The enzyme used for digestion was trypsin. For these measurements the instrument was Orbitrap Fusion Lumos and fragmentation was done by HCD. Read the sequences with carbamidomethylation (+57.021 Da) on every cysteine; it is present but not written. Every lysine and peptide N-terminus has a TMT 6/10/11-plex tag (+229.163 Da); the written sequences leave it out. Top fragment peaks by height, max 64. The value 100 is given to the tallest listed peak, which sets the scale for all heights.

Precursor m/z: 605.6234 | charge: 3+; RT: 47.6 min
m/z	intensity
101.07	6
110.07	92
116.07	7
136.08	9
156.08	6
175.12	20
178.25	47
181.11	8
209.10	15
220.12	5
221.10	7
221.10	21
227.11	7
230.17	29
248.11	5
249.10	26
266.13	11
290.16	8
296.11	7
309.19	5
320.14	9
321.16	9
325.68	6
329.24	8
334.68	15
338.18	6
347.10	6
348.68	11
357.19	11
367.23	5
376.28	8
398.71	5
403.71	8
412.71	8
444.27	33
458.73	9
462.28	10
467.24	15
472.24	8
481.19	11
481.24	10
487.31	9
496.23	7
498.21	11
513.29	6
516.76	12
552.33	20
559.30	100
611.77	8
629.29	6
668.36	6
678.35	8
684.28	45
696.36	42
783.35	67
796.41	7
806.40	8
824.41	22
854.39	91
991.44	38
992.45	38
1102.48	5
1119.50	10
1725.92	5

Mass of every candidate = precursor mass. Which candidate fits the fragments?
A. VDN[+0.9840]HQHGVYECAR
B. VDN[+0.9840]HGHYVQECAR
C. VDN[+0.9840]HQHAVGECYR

Select C (VDN[+0.9840]HQHAVGECYR).

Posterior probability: 99%
Explained peaks: y1 (175.12), y2 (338.18), y3 (498.21), y5 (684.28), y6 (783.35), y7 (854.39), y8 (991.44), y8²⁺ (496.23), y9 (1119.50), b1 (329.24), b2 (444.27), b3 (559.30), b4 (696.36), b4²⁺ (348.68), b5 (824.41), b5²⁺ (412.71), b6²⁺ (481.24), b7²⁺ (516.76), y2-NH3 (321.16), y3-NH3 (481.19), y9-NH3 (1102.48), b4-H2O (678.35), b5-H2O (806.40), b5-H2O²⁺ (403.71), b6-H2O²⁺ (472.24), a4 (668.36), int(HA-CO) (181.11), int(HA) (209.10), int(HQ) (266.13), int(GEC) (347.10), immonium Q (101.07), immonium H (110.07), immonium Y (136.08), cleaved tag (230.17), y8 13C (992.45)